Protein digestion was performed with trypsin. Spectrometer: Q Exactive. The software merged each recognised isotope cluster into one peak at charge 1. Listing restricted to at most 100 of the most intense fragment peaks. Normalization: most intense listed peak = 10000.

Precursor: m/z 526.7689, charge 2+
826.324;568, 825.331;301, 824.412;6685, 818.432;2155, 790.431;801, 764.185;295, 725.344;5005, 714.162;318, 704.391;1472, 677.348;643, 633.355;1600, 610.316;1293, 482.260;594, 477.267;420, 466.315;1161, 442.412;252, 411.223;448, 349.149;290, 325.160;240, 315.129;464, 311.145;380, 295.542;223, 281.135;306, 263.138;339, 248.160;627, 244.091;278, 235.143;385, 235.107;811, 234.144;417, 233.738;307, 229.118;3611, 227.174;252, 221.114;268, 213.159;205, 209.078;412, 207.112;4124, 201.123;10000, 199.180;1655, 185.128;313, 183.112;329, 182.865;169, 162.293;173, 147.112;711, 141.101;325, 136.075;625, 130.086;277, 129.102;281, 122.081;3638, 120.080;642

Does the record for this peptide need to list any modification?
None.

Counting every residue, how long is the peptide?
Residue count: 9.

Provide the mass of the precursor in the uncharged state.
1051.523 Da. Working: subtract the proton mass 1.00728 from the m/z, then multiply by 2.

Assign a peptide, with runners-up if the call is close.
1. DLVDQAYTK [very high, 99%]

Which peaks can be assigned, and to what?
y1+ at 147.112; y2+ at 248.160; y3+ at 411.223; y4+ at 482.260; y5+ at 610.316; y6+ at 725.344; y7+ at 824.412; b2+ at 229.118; y1-H2O+ at 129.102; y1-NH3+ at 130.086; a2+ at 201.123; internal-AY-CO at 207.112; internal-LV at 213.159; internal-AY at 235.107; internal-DQ at 244.091; internal-DQA at 315.129; imm Y at 136.075

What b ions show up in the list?
b2.

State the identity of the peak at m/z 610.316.
m/z 610.316 represents y5+, namely the last 5 residues (QAYTK), charge 1+.

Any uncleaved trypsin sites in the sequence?
No missed sites.

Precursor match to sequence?
That is an error of +4.4 ppm, since the calculated m/z is 526.7666.